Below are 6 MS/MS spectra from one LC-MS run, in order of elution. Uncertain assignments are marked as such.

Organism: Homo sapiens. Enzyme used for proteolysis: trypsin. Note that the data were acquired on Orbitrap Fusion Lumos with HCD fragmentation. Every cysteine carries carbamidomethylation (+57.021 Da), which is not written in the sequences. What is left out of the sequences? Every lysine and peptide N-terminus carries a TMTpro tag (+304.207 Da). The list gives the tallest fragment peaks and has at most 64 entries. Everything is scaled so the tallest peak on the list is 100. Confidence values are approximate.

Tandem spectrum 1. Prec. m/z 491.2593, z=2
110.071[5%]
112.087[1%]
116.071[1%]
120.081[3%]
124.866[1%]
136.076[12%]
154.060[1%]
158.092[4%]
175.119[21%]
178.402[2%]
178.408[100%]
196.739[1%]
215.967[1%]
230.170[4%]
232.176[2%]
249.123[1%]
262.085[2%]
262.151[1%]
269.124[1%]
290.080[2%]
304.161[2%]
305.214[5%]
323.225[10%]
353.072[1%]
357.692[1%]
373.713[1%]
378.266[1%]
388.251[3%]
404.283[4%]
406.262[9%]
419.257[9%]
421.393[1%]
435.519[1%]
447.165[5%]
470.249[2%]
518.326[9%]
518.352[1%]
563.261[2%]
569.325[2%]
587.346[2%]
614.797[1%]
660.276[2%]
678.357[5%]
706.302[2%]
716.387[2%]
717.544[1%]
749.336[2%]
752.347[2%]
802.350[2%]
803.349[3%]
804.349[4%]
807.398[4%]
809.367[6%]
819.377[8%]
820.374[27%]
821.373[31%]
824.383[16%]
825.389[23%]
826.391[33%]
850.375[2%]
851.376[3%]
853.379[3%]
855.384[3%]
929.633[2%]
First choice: none found

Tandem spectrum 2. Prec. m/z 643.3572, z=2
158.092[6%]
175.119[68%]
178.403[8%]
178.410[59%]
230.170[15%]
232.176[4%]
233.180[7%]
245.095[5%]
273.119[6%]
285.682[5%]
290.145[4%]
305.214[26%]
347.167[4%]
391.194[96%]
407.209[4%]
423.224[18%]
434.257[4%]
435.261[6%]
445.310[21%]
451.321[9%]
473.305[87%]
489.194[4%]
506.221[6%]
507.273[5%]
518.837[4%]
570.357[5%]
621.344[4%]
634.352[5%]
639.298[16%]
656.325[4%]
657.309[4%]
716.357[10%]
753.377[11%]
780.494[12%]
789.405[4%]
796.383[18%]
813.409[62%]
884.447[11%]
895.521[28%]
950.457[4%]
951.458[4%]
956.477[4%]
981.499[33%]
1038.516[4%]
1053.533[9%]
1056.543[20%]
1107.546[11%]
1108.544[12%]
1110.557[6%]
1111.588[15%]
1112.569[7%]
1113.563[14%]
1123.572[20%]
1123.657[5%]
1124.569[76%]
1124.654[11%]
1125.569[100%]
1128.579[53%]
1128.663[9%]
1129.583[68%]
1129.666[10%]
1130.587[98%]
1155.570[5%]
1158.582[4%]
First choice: PAPPLDTDR
Confidence: 99%
Calculated mass: 1284.6999 Da; Source protein: DNA polymerase delta subunit 2 (POLD2, P49005); Species: Homo sapiens
Fragment ions: y1-NH3 at 158.092 | y1 at 175.119 | y2-NH3 at 273.119 | y2 at 290.145 | cleaved tag at 305.214 | y3 at 391.194 | y7²⁺ at 407.209 | int. PPLD at 423.224 | a2 at 445.310 | b2 at 473.305 | y4-NH3 at 489.194 | y4 at 506.221 | b3 at 570.357 | precursor-H2O²⁺ at 634.352 | int. PPLDTD at 639.298 | y6 at 716.357 | b5 at 780.494 | y7-NH3 at 796.383 | y7 at 813.409 | y8 at 884.447 | b6 at 895.521 | b8 at 1111.588

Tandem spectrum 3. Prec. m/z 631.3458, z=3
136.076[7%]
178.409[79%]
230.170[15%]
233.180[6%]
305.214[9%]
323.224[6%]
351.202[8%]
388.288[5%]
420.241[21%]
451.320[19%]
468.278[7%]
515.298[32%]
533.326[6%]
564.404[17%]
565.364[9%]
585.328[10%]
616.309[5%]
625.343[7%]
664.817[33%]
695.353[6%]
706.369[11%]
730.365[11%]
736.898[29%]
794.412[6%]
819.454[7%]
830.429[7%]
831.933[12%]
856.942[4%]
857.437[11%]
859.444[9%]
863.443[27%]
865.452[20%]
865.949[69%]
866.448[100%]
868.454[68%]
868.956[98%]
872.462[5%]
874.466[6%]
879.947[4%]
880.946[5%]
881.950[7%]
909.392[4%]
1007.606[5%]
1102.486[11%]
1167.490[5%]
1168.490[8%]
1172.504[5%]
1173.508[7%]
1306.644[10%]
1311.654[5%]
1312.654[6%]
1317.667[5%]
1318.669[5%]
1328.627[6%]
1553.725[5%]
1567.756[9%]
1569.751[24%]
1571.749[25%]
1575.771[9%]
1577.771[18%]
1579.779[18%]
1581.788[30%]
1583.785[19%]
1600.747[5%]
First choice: DISQDSLQDIK plus a sodium ion in place of a proton (+21.982 Da), site not determined
Confidence: 40%
Competing matches: other (60%)
Fragment ions: cleaved tag at 305.214 | b1 at 420.241 | y1 at 451.320 | b2 at 533.326 | y2 at 564.404 | precursor-H2O³⁺ at 625.343 | y10²⁺ at 736.898 | y6 at 1007.606 | b9 at 1328.627

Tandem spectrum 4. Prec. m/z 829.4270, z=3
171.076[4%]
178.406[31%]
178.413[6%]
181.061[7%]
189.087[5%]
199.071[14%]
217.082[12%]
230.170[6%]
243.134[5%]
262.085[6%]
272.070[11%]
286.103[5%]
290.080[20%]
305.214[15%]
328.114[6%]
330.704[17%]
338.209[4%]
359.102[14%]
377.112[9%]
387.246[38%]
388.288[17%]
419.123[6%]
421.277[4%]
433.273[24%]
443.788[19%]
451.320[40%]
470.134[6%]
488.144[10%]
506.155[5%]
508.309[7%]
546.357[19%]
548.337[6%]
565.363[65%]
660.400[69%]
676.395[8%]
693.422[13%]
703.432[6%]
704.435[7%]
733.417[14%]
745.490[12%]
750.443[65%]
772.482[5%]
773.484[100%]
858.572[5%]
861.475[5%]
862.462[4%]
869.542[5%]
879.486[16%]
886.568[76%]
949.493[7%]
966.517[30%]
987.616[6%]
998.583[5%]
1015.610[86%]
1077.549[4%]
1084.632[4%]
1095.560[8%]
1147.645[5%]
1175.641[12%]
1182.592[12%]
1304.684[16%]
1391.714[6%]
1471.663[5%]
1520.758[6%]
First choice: QLNLLECESESEGQNK
Confidence: 99%
Calculated mass: 2485.2616 Da; Source protein: Transport and Golgi organization protein 1 homolog (MIA3, Q5JRA6); Species: Homo sapiens; Cleavage: one end was not made by the enzyme
Fragment ions: int. ES-CO at 189.087 | int. ES-H2O at 199.071 | int. ES at 217.082 | int. LE at 243.134 | int. EC-CO at 262.085 | int. EC-H2O at 272.070 | int. EC at 290.080 | cleaved tag at 305.214 | int. CES-H2O at 359.102 | int. CES at 377.112 | int. ECE at 419.123 | b1 at 433.273 | y1 at 451.320 | int. ECES at 506.155 | b2 at 546.357 | y2-NH3 at 548.337 | y2 at 565.363 | b3 at 660.400 | y3-NH3 at 676.395 | y3 at 693.422 | y4-NH3 at 733.417 | a4 at 745.490 | y4 at 750.443 | b4 at 773.484 | a5 at 858.572 | y5-H2O at 861.475 | y5-NH3 at 862.462 | b5-NH3 at 869.542 | y5 at 879.486 | b5 at 886.568 | y6-NH3 at 949.493 | y6 at 966.517 | a6 at 987.616 | b6-NH3 at 998.583 | b6 at 1015.610 | y7-H2O at 1077.549 | y7 at 1095.560 | a7 at 1147.645 | b7 at 1175.641 | y8 at 1182.592 | b8 at 1304.684 | b9 at 1391.714 | y10 at 1471.663 | b10 at 1520.758

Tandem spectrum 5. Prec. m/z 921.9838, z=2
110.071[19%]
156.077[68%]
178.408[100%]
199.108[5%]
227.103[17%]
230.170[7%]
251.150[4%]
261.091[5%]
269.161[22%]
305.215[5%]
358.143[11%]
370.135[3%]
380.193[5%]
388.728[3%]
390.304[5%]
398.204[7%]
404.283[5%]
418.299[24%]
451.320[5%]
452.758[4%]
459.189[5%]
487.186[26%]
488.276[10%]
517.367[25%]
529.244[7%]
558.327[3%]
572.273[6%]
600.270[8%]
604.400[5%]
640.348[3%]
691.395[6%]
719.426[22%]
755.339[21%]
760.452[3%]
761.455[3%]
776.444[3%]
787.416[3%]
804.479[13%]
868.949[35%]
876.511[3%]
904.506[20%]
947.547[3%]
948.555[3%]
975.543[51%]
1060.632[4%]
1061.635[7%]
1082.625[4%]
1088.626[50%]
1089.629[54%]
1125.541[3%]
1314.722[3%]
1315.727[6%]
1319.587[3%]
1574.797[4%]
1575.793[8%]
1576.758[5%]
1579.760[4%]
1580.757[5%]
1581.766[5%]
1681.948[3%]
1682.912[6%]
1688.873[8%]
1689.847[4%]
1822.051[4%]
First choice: LVSDGQALPEMEIH
Confidence: 99%
Calculated mass: 1841.9518 Da; Source protein: Heat shock protein 75 kDa, mitochondrial (TRAP1, Q12931); Species: Homo sapiens; Cleavage: one end was not made by the enzyme
Fragment ions: imm(H) at 110.071 | y1 at 156.077 | int. PE-CO at 199.108 | int. PE at 227.103 | y2-H2O at 251.150 | int. EM at 261.091 | y2 at 269.161 | cleaved tag at 305.215 | int. PEM at 358.143 | y3-H2O at 380.193 | a1 at 390.304 | y3 at 398.204 | b1 at 418.299 | int. PEME at 487.186 | b2 at 517.367 | y4 at 529.244 | int. PEMEI at 600.270 | b3 at 604.400 | b4 at 719.426 | y6 at 755.339 | b5 at 776.444 | a6 at 876.511 | b6 at 904.506 | a7 at 947.547 | a7 M+1 at 948.555 | b7 at 975.543 | a8 at 1060.632 | b8 at 1088.626 | b8 M+1 at 1089.629 | b10 at 1314.722 | b12 at 1574.797

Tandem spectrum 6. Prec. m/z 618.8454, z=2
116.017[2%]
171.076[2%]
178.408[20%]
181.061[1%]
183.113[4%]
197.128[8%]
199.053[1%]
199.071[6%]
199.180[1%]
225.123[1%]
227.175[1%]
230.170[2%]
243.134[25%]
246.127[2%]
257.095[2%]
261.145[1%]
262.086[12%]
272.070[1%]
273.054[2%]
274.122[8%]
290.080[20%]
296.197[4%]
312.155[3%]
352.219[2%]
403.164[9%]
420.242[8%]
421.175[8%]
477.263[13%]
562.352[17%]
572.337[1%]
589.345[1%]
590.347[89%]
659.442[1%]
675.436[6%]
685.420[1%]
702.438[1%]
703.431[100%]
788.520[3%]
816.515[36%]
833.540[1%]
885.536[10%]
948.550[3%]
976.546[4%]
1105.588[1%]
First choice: DGIILCEL
Confidence: 99%
Calculated mass: 1235.6756 Da; Source protein: Calponin-3 (CNN3, Q15417); Species: Homo sapiens; Cleavage: one end was not made by the enzyme
Fragment ions: int. II-CO at 199.180 | int. II at 227.175 | y2-H2O at 243.134 | int. LC-CO at 246.127 | y2 at 261.145 | int. CE-CO at 262.086 | int. CE-H2O at 272.070 | int. LC at 274.122 | int. CE at 290.080 | y3-H2O at 403.164 | b1 at 420.242 | y3 at 421.175 | b2 at 477.263 | a3 at 562.352 | b3-H2O at 572.337 | b3 at 590.347 | a4 at 675.436 | b4-H2O at 685.420 | b4 at 703.431 | a5 at 788.520 | b5 at 816.515 | a6 at 948.550 | b6 at 976.546 | b7 at 1105.588